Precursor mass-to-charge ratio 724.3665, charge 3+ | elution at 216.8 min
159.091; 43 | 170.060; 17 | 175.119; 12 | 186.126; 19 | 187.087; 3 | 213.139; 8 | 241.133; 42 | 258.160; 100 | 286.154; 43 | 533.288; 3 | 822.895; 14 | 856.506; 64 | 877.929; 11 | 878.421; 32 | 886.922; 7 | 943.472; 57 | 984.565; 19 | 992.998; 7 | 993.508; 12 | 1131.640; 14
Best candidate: WVIQC[Carbamidomethyl]SEHFQPLLNLMR
Certainty: 99%
Next best: n/a
Elemental formula: C98H151N27O25S2
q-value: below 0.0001
Measured neutral mass: 2170.078 Da
Order taken from the database: C5-H8, P11-L13, N14-M16
Matched peaks: {"y1": 175.119, "y4": 533.288, "y7": 856.506, "y8": 984.565, "y9": 1131.640, "y13++": 822.895, "y14++": 886.922, "y15++": 943.472, "y16++": 992.998, "b2": 286.154, "y14-H2O++": 877.929, "y14-NH3++": 878.421, "a2": 258.160, "imm(W)": 159.091, "y16++ 13C": 993.508}

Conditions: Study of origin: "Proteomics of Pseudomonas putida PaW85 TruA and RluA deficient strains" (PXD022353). The sample originates from Pseudomonas putida KT2440. Recorded for this sample: strain: PaW85 (KT2440 isogenic); material: whole cells; genotype: wild type; medium: M9 glucose + casamino acids; time: mid-log phase. Proteins were digested with trypsin. MS instrument: LTQ Orbitrap XL.